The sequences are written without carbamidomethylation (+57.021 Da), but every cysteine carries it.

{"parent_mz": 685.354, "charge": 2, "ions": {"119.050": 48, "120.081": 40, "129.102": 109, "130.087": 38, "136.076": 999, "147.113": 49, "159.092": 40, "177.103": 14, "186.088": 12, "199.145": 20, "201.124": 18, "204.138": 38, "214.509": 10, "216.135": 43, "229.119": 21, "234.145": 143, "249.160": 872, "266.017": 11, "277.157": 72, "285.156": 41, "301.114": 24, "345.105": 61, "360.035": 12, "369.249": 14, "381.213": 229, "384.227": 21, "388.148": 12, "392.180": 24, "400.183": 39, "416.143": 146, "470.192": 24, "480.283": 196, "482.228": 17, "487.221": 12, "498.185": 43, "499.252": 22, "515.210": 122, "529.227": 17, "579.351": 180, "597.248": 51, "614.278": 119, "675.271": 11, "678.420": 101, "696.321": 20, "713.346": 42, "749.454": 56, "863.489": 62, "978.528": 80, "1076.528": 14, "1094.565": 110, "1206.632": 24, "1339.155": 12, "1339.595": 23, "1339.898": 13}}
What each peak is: F immonium (120.08), y1-H2O (129.10), y1-NH3 (130.09), Y immonium (136.08), y1 (147.11), internal NA (186.09), internal VV (199.15), internal ID-CO (201.12), y2-H2O (216.14), internal ID (229.12), y2 (234.15), a2 (249.16), b2 (277.16), internal NAV (285.16), internal DNA (301.11), internal DDN (345.11), internal AVVV (369.25), y3 (381.21), internal NAVV (384.23), b3 (392.18), internal DNAV (400.18), internal DDNA (416.14), y4 (480.28), y5 (579.35), b6-NH3 (675.27), y6 (678.42), y7 (749.45), y9 (978.53), y10-NH3 (1076.53), y11 (1206.63)
Suggested sequence: YIDDNAVVVFSK, firm
Mods: none | Elemental formula: C63H96N14O20 | Cleavages seen: 10 of 11 | Neutral mass: 1368.693 Da | Order taken from the database: D4-N5

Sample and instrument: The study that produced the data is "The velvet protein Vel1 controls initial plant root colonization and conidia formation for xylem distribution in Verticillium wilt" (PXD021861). The sample under study is from Verticillium dahliae JR2. Sample conditions: strain: JR2; material: mycelium; medium: potato dextrose medium; time: 72 h growth; extract: GFP-Trap affinity pull-down. enzyme=trypsin. Spectrometer: Q Exactive HF. Where isotope peaks gave a fragment's charge, it was converted to its singly charged m/z.